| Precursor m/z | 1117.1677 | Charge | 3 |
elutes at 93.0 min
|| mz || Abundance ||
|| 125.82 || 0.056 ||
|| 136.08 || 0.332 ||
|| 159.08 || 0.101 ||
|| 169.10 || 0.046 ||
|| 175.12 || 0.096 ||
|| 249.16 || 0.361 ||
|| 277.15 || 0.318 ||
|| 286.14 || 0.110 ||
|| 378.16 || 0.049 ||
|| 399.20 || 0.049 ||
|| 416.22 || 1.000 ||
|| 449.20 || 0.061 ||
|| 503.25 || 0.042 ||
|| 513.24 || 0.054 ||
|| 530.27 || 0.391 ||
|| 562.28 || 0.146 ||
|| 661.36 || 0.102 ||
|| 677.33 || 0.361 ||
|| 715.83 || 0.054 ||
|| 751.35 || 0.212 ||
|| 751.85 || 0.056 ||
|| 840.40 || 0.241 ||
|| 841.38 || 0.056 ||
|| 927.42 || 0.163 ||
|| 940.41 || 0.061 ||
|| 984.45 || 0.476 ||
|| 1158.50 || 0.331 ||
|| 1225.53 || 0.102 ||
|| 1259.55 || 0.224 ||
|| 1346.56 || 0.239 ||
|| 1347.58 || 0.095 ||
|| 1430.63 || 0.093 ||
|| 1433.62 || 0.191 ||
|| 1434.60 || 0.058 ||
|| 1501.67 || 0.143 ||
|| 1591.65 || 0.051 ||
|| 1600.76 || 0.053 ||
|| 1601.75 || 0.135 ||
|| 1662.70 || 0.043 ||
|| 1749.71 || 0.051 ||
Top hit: IYVDAVINHMCGNAVSAGTSSTC(pam)GSYFNPGSR, probability 90%
Chemical formula: C141H217N41O48S3
Precursor error: -4.4 ppm
Share of listed intensity explained: 89%
Observed mass: 3348.481 Da
Order not shown by the fragments: I1-Y2, V3-A5, I7-N13, G18-T19, P29-S31
Ions assigned: 136.08 = imm Y, 159.08 = int SA, 175.12 = y1, 249.16 = a2, 277.15 = b2, 286.14 = int VDA, 378.16 = int YVD, 399.20 = y4-NH3, 416.22 = y4, 449.20 = int YVDA, 513.24 = y5-NH3, 530.27 = y5, 562.28 = b5, 661.36 = b6, 677.33 = y6, 715.83 = b13++, 751.35 = b14++, 840.40 = y7, 927.42 = y8, 984.45 = y9, 1158.50 = y10, 1259.55 = y11, 1346.56 = y12, 1430.63 = b13, 1433.62 = y13, 1501.67 = b14, 1591.65 = y15, 1600.76 = b15, 1662.70 = y16

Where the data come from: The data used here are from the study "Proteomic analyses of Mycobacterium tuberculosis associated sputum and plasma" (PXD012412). Species in the dataset: Mycobacterium tuberculosis and Homo sapiens. The sample: extract: FASP tryptic digest. The enzyme used for digestion was trypsin. Fragmentation by HCD; spectra measured on Q Exactive.